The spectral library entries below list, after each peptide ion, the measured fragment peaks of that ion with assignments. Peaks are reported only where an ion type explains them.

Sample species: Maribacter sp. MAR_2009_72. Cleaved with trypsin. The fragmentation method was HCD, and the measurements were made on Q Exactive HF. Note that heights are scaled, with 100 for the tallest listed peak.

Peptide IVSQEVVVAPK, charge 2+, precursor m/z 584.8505
84.0810 : 59.4 "imm K-NH3"
86.0967 : 67.6 "imm L/I"
129.1021 : 100.0 "y1-H2O"
130.0864 : 27.3 "y1-NH3"
147.1122 : 53.6 "y1"
244.1652 : 98.6 "y2"
315.2015 : 63.7 "y3"
414.2700 : 34.2 "y4"
513.3408 : 26.8 "y5"
557.2927 : 23.8 "b5"
612.4084 : 40.9 "y6"
741.4470 : 85.1 "y7"
869.5066 : 36.1 "y8"
Reliability: near certain, 99%

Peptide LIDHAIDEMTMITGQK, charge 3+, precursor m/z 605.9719
129.1024 : 32.5 "y1-H2O"
130.0865 : 11.1 "y1-NH3"
147.1127 : 22.6 "y1"
159.0763 : 10.2 "int TG"
199.1807 : 24.6 "a2"
205.1004 : 19.7 "int MT-CO"
233.0959 : 18.3 "int MT"
253.0924 : 11.8 "int DH"
258.1436 : 11.3 "y2-NH3"
287.1350 : 11.5 "int TGQ"
324.1296 : 16.4 "int DHA"
332.1931 : 39.3 "y3"
433.2408 : 81.0 "y4"
437.2130 : 15.3 "int IDHA"
479.2632 : 10.4 "b4"
546.3243 : 85.9 "y5"
550.2985 : 35.6 "b5"
663.3837 : 20.9 "b6"
677.3641 : 54.5 "y6"
778.4111 : 100.0 "b7"
907.4512 : 79.2 "b8"
1038.4889 : 18.9 "b9"
1121.5344 : 22.4 "b10-H2O"
Reliability: near certain, 99%

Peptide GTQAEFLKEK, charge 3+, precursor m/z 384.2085
84.0446 : 33.6 "imm E-H2O"
84.0810 : 82.8 "imm K-NH3"
86.0966 : 87.5 "imm L/I"
101.0708 : 20.9 "imm Q"
102.0551 : 16.7 "imm E"
120.0807 : 56.2 "imm F"
129.1021 : 100.0 "y1-H2O"
130.0860 : 32.8 "y1-NH3"
131.0814 : 50.6 "a2"
141.0651 : 17.1 "b2-H2O"
147.1124 : 40.9 "y1"
159.0762 : 26.4 "b2"
173.0912 : 12.1 "int AE-CO"
201.0860 : 12.4 "int AE"
242.1851 : 10.6 "int LK"
258.1438 : 10.6 "y2-H2O"
276.1565 : 15.4 "y2"
332.7030 : 14.9 "y5++"
388.2197 : 14.7 "y6-H2O++"
404.2493 : 24.4 "y3"
432.7444 : 12.3 "y7++"
487.7653 : 23.5 "y8-H2O++"
488.2633 : 38.5 "y8-NH3++"
517.3309 : 18.4 "y4"
664.3989 : 21.3 "y5"
793.4435 : 12.1 "y6"
Reliability: near certain, 99%

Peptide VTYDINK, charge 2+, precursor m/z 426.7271
72.0812 : 100.0 "imm V"
74.0603 : 4.6 "imm T"
84.0810 : 23.8 "imm K-NH3"
86.0967 : 20.8 "imm L/I"
129.1020 : 23.0 "y1-H2O"
130.0858 : 9.2 "y1-NH3"
136.0756 : 17.4 "imm Y"
147.1123 : 25.7 "y1"
173.1279 : 32.6 "a2"
201.1228 : 21.3 "b2"
244.1293 : 3.3 "y2-NH3"
261.1554 : 17.0 "y2"
279.0977 : 7.9 "int YD"
374.2380 : 13.1 "y3"
380.1440 : 8.5 "int TYD"
489.2651 : 12.2 "y4"
652.3285 : 16.0 "y5"
753.3696 : 4.3 "y6"
Reliability: near certain, 98%